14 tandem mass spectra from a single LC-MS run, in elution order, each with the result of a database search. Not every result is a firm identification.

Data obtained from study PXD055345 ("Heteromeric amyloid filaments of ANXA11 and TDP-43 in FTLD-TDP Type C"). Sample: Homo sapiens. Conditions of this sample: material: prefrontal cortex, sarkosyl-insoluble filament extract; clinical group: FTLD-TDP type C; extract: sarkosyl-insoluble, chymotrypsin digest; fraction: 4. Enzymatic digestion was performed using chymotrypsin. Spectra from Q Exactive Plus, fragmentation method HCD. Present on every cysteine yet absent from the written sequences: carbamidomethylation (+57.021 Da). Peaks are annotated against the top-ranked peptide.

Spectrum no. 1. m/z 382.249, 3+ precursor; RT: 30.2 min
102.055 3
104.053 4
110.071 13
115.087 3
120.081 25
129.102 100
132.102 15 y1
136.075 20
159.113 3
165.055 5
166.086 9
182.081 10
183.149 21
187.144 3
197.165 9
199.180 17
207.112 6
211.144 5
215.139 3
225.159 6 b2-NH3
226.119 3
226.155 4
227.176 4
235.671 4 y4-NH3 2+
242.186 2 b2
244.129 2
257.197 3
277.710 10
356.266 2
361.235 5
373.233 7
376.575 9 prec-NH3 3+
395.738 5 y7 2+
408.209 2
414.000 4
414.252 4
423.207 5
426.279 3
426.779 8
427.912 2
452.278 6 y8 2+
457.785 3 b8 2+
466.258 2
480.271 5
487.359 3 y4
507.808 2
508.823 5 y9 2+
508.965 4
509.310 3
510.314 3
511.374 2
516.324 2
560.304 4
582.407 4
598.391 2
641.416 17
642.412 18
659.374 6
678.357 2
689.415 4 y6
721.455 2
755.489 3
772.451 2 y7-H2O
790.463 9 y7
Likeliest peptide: KLITSDKKVL, good, 90%
Calculated mass: 1143.7227 Da

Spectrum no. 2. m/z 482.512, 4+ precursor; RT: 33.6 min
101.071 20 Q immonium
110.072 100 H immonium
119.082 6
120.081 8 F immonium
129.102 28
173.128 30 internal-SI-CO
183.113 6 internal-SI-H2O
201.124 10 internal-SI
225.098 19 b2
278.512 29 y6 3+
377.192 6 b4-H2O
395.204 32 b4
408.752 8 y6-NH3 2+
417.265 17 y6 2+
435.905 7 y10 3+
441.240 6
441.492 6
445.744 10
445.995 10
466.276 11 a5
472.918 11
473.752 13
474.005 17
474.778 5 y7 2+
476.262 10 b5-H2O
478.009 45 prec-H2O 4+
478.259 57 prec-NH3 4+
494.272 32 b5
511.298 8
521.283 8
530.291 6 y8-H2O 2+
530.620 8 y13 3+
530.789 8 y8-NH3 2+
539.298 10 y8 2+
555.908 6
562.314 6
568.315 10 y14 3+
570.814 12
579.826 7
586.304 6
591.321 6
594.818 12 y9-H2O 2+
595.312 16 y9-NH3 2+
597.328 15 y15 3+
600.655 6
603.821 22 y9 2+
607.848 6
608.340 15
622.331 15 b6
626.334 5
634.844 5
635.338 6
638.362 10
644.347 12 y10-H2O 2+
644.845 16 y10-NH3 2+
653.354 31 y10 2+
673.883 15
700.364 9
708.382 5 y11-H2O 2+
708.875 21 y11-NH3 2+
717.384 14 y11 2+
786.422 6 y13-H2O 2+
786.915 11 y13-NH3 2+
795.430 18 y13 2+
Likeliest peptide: HSIGVQVEEDKRRARF, firm, 99%
Calculated mass: 1926.0184 Da

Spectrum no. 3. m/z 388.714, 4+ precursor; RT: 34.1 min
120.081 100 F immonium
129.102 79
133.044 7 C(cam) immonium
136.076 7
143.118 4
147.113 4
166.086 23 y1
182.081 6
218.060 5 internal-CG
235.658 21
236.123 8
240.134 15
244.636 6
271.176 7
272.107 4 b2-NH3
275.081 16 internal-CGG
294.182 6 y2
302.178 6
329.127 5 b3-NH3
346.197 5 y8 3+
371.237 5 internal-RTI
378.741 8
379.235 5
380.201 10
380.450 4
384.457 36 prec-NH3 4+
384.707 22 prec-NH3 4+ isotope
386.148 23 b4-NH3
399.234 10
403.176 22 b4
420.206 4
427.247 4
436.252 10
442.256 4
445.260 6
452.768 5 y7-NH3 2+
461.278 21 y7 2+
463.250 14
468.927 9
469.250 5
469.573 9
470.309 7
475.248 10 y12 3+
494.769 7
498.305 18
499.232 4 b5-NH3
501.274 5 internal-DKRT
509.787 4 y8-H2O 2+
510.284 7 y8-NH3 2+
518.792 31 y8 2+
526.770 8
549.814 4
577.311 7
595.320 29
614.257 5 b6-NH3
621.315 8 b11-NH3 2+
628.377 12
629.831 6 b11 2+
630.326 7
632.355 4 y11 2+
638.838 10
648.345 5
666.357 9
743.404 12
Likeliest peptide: KCGGIDKRTIEKF, firm, 99%
Calculated mass: 1550.8239 Da
Apparently also in the isolation window: LREVAGTRVY/3 at m/z 388.56, with 182.081 -> y1, 399.234 -> b3, 498.305 -> b4, 595.320 -> y5, 666.357 -> y6

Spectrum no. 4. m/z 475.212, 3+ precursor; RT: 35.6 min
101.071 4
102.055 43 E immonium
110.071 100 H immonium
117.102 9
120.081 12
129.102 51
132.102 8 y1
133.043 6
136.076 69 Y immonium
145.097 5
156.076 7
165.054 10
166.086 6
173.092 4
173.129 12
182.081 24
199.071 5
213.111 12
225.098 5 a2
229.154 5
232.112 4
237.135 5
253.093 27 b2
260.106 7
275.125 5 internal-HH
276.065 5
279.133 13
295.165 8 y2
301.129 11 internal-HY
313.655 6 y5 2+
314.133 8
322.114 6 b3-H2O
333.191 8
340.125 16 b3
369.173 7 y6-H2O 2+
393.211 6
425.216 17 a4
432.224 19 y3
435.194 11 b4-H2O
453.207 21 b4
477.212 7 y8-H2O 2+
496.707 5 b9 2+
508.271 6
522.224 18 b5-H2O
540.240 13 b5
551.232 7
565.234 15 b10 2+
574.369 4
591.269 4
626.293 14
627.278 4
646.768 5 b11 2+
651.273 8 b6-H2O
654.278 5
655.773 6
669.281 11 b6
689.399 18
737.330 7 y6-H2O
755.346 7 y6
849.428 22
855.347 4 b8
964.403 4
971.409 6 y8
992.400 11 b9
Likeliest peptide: HDSISEEGHHYL, firm, 99%
Calculated mass: 1422.6164 Da

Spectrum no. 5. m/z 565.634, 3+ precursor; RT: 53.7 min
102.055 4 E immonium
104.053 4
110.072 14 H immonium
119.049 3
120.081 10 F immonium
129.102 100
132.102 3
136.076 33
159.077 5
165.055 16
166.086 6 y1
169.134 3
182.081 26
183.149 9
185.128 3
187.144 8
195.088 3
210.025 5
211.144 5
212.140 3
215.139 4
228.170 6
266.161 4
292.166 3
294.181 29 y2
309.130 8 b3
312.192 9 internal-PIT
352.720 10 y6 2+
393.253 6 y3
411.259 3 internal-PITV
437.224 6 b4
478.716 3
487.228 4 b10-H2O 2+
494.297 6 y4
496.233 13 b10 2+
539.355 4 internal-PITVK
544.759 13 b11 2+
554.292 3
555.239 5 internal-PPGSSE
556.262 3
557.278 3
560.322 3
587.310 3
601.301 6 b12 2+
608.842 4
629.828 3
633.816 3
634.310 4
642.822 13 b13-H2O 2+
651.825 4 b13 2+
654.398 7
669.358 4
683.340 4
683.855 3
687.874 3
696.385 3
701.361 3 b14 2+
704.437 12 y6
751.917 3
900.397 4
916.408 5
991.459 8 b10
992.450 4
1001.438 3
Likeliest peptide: NGHKPPGSSEPITVKF, firm, 99%
Calculated mass: 1693.8788 Da

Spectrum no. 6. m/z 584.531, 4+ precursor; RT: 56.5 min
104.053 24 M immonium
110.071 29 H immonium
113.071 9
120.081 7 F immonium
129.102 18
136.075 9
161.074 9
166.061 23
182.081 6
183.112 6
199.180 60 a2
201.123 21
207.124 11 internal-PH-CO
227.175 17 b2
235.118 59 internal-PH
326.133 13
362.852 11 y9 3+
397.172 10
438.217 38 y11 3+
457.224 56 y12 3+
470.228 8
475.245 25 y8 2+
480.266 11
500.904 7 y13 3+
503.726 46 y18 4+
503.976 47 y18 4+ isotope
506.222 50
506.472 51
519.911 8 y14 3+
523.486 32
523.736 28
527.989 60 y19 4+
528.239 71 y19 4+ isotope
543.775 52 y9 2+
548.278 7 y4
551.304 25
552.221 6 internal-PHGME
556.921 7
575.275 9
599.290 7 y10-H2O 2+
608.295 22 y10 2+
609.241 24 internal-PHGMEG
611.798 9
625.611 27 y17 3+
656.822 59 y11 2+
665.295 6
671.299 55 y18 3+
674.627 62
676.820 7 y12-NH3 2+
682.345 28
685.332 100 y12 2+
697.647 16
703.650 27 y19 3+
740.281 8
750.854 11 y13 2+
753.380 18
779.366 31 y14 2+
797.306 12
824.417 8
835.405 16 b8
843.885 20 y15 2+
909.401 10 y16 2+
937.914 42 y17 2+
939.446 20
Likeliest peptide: LLPHGMEGMGPEHSSARPERF, firm, 99%
Calculated mass: 2334.0998 Da

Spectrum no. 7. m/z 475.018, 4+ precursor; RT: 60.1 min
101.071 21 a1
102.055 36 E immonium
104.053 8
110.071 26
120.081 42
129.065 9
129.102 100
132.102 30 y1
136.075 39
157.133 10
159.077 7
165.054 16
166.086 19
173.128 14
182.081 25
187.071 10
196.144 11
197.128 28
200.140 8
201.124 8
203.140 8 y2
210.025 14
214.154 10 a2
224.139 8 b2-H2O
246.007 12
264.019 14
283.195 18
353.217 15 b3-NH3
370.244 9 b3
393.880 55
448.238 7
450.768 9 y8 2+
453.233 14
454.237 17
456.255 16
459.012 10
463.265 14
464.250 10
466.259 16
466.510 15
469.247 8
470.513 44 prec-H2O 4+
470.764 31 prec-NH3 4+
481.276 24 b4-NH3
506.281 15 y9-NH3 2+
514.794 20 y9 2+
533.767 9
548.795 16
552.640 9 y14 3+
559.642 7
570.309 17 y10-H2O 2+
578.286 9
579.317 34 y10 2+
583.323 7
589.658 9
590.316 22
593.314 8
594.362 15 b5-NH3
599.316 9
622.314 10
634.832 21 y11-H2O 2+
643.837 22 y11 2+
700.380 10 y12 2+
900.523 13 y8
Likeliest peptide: QLKQLEEQNARLKDAL, firm, 99%
Calculated mass: 1896.0429 Da

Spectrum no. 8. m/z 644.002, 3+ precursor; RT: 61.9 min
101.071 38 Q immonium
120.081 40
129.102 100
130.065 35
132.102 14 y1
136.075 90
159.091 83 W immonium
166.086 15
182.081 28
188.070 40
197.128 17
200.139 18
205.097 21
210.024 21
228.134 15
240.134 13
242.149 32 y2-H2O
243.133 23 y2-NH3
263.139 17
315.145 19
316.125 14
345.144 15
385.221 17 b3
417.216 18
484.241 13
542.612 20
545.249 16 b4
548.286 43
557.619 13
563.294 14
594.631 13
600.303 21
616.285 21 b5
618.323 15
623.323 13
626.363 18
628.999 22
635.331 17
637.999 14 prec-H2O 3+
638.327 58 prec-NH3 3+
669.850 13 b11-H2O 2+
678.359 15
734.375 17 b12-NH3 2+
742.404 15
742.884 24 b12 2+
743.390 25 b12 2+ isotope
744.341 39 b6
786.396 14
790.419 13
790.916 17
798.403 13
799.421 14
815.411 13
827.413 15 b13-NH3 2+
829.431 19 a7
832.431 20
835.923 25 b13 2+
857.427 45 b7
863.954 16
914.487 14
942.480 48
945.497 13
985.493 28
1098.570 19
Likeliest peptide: RLDCAQLKEKNQWQL, firm, 99%
Calculated mass: 1928.9891 Da

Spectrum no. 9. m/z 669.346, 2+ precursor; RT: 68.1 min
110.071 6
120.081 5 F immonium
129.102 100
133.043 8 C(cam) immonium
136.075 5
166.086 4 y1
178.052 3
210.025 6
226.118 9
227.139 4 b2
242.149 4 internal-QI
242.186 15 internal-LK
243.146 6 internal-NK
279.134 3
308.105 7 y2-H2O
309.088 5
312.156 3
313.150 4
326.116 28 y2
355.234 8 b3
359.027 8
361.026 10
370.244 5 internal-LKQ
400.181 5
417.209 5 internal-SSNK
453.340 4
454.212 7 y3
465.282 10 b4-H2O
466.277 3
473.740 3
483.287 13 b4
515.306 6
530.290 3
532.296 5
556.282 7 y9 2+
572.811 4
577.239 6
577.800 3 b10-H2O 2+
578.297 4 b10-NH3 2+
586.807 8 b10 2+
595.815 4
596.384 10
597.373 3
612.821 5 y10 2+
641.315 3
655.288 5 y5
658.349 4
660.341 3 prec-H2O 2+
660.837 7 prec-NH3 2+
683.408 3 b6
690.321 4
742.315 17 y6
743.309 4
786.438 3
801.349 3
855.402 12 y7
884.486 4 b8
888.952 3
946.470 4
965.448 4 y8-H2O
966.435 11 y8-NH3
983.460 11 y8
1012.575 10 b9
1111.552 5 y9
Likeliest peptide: [+42.0106]-ALKQISSNKCF, firm, 99%
Calculated mass: 1336.6809 Da

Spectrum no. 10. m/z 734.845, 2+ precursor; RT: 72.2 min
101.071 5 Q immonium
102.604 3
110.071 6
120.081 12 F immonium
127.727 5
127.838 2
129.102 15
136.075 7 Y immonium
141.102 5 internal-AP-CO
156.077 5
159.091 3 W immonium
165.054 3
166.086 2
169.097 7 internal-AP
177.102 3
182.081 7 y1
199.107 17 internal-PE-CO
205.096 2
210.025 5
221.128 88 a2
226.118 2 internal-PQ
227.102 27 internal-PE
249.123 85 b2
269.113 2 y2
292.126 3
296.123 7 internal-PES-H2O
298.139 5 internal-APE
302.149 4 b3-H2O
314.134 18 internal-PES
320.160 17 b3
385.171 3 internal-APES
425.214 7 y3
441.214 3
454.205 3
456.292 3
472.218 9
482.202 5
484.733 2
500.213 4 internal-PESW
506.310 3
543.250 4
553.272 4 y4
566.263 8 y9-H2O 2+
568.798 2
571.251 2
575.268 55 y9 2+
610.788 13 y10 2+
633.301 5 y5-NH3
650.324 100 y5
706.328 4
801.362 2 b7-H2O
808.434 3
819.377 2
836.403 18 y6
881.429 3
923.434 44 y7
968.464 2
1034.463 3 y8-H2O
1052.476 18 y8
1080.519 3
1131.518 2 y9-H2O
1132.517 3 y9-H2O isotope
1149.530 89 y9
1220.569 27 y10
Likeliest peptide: TFAPESWPQRSY, firm, 99%
Calculated mass: 1467.6783 Da

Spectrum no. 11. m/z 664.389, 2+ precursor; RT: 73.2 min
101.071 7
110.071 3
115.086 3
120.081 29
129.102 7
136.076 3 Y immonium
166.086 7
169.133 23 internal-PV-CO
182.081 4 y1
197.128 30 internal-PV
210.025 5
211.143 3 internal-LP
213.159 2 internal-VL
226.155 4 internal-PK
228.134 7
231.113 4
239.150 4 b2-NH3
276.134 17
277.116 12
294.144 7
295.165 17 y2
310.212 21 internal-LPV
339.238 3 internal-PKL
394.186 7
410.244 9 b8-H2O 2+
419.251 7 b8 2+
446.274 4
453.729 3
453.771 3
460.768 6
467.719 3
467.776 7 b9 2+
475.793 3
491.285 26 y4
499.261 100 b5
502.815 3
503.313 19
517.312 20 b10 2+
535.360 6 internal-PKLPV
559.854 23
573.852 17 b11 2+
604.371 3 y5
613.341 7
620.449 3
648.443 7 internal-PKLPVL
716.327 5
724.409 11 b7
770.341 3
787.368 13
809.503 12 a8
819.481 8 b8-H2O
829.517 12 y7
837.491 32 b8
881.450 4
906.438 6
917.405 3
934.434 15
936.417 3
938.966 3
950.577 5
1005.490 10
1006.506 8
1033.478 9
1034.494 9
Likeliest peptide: VRAGDPKLPVLY, firm, 99%
Calculated mass: 1326.7660 Da

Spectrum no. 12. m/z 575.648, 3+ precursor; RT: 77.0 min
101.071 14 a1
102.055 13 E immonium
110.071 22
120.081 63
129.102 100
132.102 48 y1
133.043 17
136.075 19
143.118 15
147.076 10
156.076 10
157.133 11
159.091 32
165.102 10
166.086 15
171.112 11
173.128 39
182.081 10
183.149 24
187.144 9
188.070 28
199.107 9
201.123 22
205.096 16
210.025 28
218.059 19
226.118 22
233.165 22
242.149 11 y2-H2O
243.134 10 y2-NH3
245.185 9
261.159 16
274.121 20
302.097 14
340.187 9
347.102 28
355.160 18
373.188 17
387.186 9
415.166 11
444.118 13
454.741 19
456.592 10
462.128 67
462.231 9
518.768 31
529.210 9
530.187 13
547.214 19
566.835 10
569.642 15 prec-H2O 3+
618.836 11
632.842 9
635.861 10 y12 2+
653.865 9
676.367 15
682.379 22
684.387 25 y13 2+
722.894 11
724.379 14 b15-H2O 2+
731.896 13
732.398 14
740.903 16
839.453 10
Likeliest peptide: QAASPDEGALVRAAKQL, tentative, 60%

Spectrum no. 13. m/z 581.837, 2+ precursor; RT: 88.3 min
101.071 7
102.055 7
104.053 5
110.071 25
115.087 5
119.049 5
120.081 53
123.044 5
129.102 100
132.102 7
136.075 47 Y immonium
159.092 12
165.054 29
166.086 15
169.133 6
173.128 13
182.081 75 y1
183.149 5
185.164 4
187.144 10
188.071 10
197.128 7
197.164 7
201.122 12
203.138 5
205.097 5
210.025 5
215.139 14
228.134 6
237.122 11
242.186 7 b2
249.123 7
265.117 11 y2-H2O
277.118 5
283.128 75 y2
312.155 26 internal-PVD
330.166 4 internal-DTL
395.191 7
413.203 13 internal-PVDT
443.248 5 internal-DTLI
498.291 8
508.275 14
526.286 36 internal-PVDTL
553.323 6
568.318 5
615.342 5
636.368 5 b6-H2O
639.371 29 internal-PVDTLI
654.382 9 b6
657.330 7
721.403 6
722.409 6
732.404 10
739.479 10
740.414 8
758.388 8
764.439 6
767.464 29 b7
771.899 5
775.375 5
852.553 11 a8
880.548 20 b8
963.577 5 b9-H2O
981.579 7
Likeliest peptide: KIPVDTLITY, firm, 99%
Calculated mass: 1161.6645 Da

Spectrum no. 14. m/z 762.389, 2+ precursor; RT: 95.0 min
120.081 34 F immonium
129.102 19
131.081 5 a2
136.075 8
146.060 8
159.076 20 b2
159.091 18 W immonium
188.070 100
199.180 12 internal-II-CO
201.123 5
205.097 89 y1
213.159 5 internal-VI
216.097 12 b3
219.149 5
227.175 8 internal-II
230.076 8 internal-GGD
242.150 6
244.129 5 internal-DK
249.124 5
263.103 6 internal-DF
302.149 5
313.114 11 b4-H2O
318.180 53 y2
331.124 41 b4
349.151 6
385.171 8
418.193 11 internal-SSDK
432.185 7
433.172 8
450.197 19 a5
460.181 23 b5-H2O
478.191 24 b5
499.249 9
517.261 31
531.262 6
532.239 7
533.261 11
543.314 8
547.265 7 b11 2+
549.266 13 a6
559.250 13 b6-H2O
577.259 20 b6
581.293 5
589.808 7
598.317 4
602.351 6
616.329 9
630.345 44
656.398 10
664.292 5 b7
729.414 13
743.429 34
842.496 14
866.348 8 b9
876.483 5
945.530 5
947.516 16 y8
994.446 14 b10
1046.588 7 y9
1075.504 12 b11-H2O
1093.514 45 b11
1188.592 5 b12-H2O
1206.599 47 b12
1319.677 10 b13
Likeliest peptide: TGGDFVSSDKVIIW, firm, 99%
Calculated mass: 1522.7668 Da